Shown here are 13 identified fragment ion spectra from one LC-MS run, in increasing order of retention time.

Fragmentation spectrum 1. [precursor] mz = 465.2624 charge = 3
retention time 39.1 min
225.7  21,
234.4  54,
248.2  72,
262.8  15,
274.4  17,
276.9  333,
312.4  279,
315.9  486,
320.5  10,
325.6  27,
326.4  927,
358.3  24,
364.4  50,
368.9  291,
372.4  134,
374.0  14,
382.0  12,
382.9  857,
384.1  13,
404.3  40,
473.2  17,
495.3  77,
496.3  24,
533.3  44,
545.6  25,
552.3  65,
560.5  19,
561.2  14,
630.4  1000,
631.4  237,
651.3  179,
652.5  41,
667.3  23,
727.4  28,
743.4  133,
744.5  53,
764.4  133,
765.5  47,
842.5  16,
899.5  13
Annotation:
248.2	b2++
276.9	b3++
315.9	y5++
326.4	b4++
358.3	b1+
372.4	y6++
382.9	b5++
404.3	y3+
495.3	b2+
496.3	b2+ isotope
533.3	y4+
552.3	b3+
630.4	y5+
631.4	y5+ isotope
651.3	b4+
652.5	b4+ isotope
743.4	y6+
744.5	y6+ isotope
764.4	b5+
765.5	b5+ isotope
842.5	y7+
899.5	y8+
Ranked matches:
  [+229.1629]-QHGVIPEQTR (99%)
Formula: C57[13C]4H101N18[15N]O18
Monoisotopic mass: 1392.7677 Da
Protein match: Beta-alanine synthase (PAPYR_7641, A0ABQ8UCJ0)
Species: Paratrimastix pyriformis
Precursor neutral mass: 1392.765 Da

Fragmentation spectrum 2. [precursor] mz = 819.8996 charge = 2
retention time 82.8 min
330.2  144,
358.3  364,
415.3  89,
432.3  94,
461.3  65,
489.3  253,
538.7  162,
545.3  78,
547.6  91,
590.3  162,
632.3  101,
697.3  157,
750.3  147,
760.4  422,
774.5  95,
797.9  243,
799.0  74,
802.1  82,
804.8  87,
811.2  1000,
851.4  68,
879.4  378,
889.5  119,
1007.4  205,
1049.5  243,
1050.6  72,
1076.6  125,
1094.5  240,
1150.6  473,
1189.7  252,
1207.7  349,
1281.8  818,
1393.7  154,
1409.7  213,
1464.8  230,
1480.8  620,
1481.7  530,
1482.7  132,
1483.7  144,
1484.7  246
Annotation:
330.2	a1+
358.3	b1+
415.3	y3-NH3+
432.3	y3+
461.3	a2+
489.3	b2+
545.3	y4+
590.3	b3+
632.3	y5+
750.3	b4+
760.4	y6+
811.2	prec-H2O++
851.4	a5+
879.4	b5+
889.5	y7+
1007.4	b6+
1049.5	y8+
1050.6	y8+ isotope
1076.6	b7-H2O+
1094.5	b7+
1150.6	y9+
1207.7	b8+
1281.8	y10+
1393.7	b9+
1464.8	b10+
Ranked matches:
  [+229.1629]-QMTC[+57.0215]EQSLWAR (99%)
Formula: C66[13C]4H112N19[15N]O21S2
Monoisotopic mass: 1637.7857 Da
Protein match: F-box domain-containing protein (PAPYR_180, A0ABQ8UV29)
Species: Paratrimastix pyriformis
Precursor neutral mass: 1637.785 Da

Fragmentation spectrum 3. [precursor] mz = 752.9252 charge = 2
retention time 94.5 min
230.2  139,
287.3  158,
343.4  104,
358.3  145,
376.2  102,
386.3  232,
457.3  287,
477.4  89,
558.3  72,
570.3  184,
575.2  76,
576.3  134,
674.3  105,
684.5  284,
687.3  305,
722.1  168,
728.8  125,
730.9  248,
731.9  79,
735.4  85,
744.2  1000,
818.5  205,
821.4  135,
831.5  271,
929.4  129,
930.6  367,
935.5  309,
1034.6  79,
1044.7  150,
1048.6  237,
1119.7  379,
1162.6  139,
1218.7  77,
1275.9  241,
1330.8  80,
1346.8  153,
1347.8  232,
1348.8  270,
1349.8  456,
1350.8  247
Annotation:
287.3	b1+
358.3	a2+
386.3	b2+
457.3	b3+
558.3	y5-NH3+
570.3	b4+
575.2	y5+
674.3	y6+
684.5	b5+
744.2	prec-H2O++
821.4	y7+
831.5	b6+
930.6	b7+
935.5	y8+
1044.7	b8+
1048.6	y9+
1119.7	y10+
1218.7	y11+
1330.8	b11+
Ranked matches:
  [+229.1629]-GVALNFVNTQGR (99%)
Formula: C63[13C]4H110N19[15N]O19
Monoisotopic mass: 1503.8361 Da
Protein match: RNA helicase (PAPYR_8073, A0ABQ8UBL3)
Species: Paratrimastix pyriformis
Precursor neutral mass: 1503.836 Da

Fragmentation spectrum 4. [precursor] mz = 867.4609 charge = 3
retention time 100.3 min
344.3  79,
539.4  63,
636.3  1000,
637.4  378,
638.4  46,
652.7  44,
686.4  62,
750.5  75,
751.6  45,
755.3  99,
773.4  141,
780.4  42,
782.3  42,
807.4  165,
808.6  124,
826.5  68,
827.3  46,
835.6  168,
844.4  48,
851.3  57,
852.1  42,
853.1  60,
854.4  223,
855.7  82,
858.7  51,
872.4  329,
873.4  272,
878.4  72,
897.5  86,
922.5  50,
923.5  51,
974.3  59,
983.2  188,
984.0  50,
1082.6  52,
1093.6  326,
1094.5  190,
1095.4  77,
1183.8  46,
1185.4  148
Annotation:
344.3	b1+
539.4	y5+
636.3	y6+
637.4	y6+ isotope
686.4	b5+
750.5	y7+
751.6	y7+ isotope
755.3	b6-H2O+
773.4	b6+
807.4	y8+
826.5	b16++
853.1	b17-H2O++
854.4	b7-H2O+
872.4	b7+
878.4	y9+
897.5	b18++
983.2	b20++
1082.6	b9+
1183.8	b10+
1185.4	b24++
Ranked matches:
  [+229.1629]-NPGSTSVPLTGGPADAAAGNPPPLGR (90%)
Formula: C109[13C]4H183N32[15N]O37
Monoisotopic mass: 2599.3557 Da
Protein match: CEP76/DRC7 peptidase-like domain-containing protein (PAPYR_9500, A0ABQ8UD07)
Species: Paratrimastix pyriformis
Precursor neutral mass: 2599.361 Da

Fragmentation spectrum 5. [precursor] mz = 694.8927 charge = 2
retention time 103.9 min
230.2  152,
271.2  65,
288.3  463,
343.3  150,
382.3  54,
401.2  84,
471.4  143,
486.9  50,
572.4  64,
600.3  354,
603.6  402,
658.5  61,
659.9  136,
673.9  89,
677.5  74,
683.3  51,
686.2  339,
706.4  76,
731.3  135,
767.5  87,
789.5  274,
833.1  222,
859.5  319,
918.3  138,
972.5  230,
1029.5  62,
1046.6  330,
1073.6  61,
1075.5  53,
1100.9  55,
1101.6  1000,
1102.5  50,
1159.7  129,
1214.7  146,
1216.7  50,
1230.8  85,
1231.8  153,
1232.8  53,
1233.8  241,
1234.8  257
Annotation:
271.2	y2-NH3+
288.3	y2+
343.3	b1+
471.4	b2+
572.4	a3+
600.3	b3+
658.5	y5+
686.2	prec-H2O++
731.3	b4+
789.5	y6+
859.5	b5+
918.3	y7+
972.5	b6+
1029.5	y8-NH3+
1046.6	y8+
1073.6	a7+
1101.6	b7+
1102.5	b7+ isotope
1214.7	b8+
Ranked matches:
  [+229.1629]-LQEMQLELR (99%)
Formula: C57[13C]4H106N15[15N]O18S
Monoisotopic mass: 1387.7696 Da
Protein match: Lupus brain antigen (PAPYR_5021, A0ABQ8UKL9)
Species: Paratrimastix pyriformis
Precursor neutral mass: 1387.771 Da

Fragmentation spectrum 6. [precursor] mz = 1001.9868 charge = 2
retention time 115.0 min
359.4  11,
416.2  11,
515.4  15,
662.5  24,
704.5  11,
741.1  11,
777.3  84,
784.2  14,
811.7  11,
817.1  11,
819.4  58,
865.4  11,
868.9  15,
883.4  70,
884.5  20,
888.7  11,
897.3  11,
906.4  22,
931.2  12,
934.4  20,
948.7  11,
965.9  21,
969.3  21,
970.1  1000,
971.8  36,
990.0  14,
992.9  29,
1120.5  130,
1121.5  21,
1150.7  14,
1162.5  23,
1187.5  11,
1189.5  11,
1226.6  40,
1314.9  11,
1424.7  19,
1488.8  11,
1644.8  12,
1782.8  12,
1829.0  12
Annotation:
777.3	b5+
883.4	y7+
884.5	y7+ isotope
906.4	b6+
992.9	prec-H2O++
1120.5	b8+
1121.5	b8+ isotope
1226.6	y10+
Ranked matches:
  [+229.1629]-EGVFDEVDGM[+15.9949]VYIER (99%)
Formula: C85[13C]4H136N19[15N]O30S
Monoisotopic mass: 2001.9556 Da
Protein match: Bifunctional protein FolD (PAPYR_7243, A0ABQ8UHG2)
Species: Paratrimastix pyriformis
Precursor neutral mass: 2001.959 Da

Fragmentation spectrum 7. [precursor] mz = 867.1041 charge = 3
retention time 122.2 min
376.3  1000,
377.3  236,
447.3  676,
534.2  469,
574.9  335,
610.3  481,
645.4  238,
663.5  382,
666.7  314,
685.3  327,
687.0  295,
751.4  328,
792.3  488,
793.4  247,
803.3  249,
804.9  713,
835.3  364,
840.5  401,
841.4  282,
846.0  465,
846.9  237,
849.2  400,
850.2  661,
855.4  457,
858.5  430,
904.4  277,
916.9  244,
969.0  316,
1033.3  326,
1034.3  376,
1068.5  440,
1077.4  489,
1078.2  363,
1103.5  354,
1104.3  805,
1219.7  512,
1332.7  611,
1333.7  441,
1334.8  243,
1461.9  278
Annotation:
376.3	y1+
377.3	y1+ isotope
447.3	y2+
534.2	y3+
610.3	b9++
645.4	y4-H2O+
663.5	y4+
666.7	b10++
792.3	y5+
793.4	y5+ isotope
804.9	b12++
904.4	b14++
969.0	b15++
1033.3	b16++
1077.4	b7+ or b17++
1219.7	b9+
1332.7	b10+
1333.7	b10+ isotope
Ranked matches:
  [+229.1629]-AQEEFDQAAIQFEAEESAK[+229.1629] (99%)
Formula: C108[13C]8H177N25[15N]2O40
Monoisotopic mass: 2598.2855 Da
Protein match: Cilia- and flagella-associated protein 57 (PAPYR_3217, A0ABQ8UP30)
Species: Paratrimastix pyriformis
Precursor neutral mass: 2598.290 Da

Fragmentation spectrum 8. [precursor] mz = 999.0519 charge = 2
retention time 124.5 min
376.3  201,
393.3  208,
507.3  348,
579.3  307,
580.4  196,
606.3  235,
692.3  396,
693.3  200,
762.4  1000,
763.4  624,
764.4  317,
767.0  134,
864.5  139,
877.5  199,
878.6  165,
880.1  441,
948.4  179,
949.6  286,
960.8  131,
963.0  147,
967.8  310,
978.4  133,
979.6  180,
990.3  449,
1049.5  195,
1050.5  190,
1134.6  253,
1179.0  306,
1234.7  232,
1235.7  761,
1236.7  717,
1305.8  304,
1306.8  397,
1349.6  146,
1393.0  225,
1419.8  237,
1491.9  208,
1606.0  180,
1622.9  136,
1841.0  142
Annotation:
376.3	y1+
393.3	b1+
507.3	y2+
579.3	b2+
606.3	y3+
692.3	b3+
693.3	b3+ isotope
762.4	y5+
864.5	b5+
877.5	y6+
948.4	y7+
978.4	b6+
990.3	prec-H2O++
1049.5	b7+
1234.7	y10+
1235.7	b9+
1236.7	b9+ isotope
1305.8	y11+
Ranked matches:
  [+229.1629]-YWLATNAADGVVMK[+229.1629] (99%)
Formula: C86[13C]8H147N19[15N]2O24S
Monoisotopic mass: 1996.0858 Da
Protein match: Uncharacterized protein (PAPYR_8233, A0ABQ8UEF8)
Species: Paratrimastix pyriformis
Precursor neutral mass: 1996.089 Da

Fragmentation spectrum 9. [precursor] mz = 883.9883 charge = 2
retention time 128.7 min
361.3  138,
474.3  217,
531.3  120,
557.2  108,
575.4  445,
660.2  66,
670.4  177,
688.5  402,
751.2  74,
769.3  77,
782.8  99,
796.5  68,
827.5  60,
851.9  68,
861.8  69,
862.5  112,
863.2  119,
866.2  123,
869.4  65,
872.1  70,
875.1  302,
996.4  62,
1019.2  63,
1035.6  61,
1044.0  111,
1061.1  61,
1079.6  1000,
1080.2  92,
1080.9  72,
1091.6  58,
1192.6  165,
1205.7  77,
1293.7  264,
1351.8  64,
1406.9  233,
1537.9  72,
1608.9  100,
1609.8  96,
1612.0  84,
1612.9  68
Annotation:
361.3	b1+
474.3	b2+
531.3	y10-H2O++
575.4	b3+
670.4	b4-H2O+
688.5	b4+
796.5	y7+
875.1	prec-H2O++
1079.6	y10+
1192.6	y11+
1293.7	y12+
1406.9	y13+
Ranked matches:
  [+229.1629]-MLTIPSVFQSGTTR (90%)
Formula: C75[13C]4H132N19[15N]O23S
Monoisotopic mass: 1765.9599 Da
Protein match: Ca2+:Cation Antiporter (PAPYR_8072, A0ABQ8UBL4)
Species: Paratrimastix pyriformis
Precursor neutral mass: 1765.962 Da

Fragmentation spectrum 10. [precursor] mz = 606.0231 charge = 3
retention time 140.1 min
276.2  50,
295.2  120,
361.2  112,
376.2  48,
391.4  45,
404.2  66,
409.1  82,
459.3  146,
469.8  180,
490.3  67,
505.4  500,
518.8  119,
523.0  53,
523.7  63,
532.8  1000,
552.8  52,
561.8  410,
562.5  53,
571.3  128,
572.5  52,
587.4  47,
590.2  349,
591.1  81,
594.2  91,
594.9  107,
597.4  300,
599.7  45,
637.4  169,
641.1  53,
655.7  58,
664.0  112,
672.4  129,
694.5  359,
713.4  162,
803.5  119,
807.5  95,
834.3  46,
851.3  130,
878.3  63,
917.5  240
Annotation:
276.2	y2+
391.4	y3+
469.8	b8++
490.3	y4+
505.4	b9++
561.8	b10++
587.4	y11-H2O++
590.2	b11++
597.4	a5+
637.4	y5+
664.0	b12++
694.5	y6+ or y13++
713.4	b13++
807.5	y7+
878.3	y8+
Ranked matches:
  [+229.1629]-AGAVPTVLAIGFVDTR (90%)
Formula: C80[13C]4H139N20[15N]O23
Monoisotopic mass: 1815.0457 Da
Protein match: Uncharacterized protein (PAPYR_4654, A0ABQ8UJF4)
Species: Paratrimastix pyriformis
Precursor neutral mass: 1815.047 Da

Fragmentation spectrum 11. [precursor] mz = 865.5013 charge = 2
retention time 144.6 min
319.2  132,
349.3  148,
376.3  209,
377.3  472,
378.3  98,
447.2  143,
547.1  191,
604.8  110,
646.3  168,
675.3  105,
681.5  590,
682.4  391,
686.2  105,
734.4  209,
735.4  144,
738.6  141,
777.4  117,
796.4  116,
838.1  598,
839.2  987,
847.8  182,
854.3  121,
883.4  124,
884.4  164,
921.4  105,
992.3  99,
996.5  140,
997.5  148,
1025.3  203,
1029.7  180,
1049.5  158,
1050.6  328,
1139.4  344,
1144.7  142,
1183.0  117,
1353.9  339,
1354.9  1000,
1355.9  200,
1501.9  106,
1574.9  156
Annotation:
349.3	a1+
376.3	y1+
377.3	b1+
378.3	b1+ isotope
447.2	y2+
681.5	y4+
734.4	b4+
796.4	y5+
847.8	b5+
883.4	y6+
996.5	y7+
1049.5	b7+
1353.9	y10+
1354.9	b10+
1355.9	b10+ isotope
Ranked matches:
  [+229.1629]-FPLFLSDYAAK[+229.1629] (99%)
Formula: C79[13C]8H130N14[15N]2O20
Monoisotopic mass: 1728.9856 Da
Protein match: Taxilin beta (PAPYR_12478, A0ABQ8U1V0)
Species: Paratrimastix pyriformis
Precursor neutral mass: 1728.988 Da

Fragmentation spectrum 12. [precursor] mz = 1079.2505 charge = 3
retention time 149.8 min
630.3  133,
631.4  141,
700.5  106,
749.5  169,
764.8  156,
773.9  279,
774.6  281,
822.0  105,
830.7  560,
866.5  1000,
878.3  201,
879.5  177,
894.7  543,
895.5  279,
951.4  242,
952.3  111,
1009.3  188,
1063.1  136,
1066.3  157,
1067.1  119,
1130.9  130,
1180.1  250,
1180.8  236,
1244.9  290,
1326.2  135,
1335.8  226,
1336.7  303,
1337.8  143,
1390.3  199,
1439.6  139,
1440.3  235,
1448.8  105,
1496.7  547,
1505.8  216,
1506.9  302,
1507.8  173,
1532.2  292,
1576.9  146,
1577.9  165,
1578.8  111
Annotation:
630.3	b9++
749.5	y6+ or b4+
773.9	b12++
830.7	b13++
866.5	b14++
894.7	b15++
951.4	b16++ or y17-H2O++
1066.3	b18++
1180.1	b20++
1326.2	b22++
1335.8	y11+
1439.6	b24++
1448.8	y12+
1505.8	y13+
1576.9	y14+
1577.9	y14+ isotope
Ranked matches:
  [+229.1629]-VHWPVVALQGTELAGLDDQVEYQVLAR (90%)
Formula: C144[13C]4H232N37[15N]O43
Monoisotopic mass: 3234.7240 Da
Precursor neutral mass: 3234.730 Da

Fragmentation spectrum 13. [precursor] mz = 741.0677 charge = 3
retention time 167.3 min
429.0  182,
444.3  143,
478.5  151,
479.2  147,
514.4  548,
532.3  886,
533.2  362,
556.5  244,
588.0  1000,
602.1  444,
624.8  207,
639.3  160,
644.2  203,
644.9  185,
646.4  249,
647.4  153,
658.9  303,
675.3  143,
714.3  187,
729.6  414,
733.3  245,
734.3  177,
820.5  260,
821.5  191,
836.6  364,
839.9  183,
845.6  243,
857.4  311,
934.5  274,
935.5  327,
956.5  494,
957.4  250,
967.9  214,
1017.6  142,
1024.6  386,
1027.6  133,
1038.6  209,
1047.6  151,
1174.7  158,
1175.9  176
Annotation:
514.4	b8++ or y4-H2O+
532.3	y4+
533.2	y4+ isotope
556.5	b3+
588.0	b9++
644.2	b10++
646.4	y5+
733.3	y6+
820.5	y7+
836.6	b14-H2O++
845.6	b14++
857.4	b6+
934.5	y8+
956.5	b7+
957.4	b7+ isotope
967.9	b16++
1027.6	b8+
1047.6	y9+
1174.7	b9+
Ranked matches:
  [+229.1629]-NLVSDVVAM[+15.9949]LNSSNPFLR (99%)
Formula: C94[13C]4H162N25[15N]O30S
Monoisotopic mass: 2220.1775 Da
Protein match: AP-3 complex subunit delta (PAPYR_1973, A0ABQ9YMM5)
Species: Paratrimastix pyriformis
Precursor neutral mass: 2220.181 Da

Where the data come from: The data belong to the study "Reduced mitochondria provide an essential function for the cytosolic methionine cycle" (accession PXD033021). Biological source: Paratrimastix pyriformis. Recorded for this sample: material: cells; tmt channels: differential centrifugation subcellular fractions (LOPIT). Protease: trypsin. The instrument in this experiment was Orbitrap Fusion; ions were fragmented by CID. Fragment tolerance: 0.5 m/z.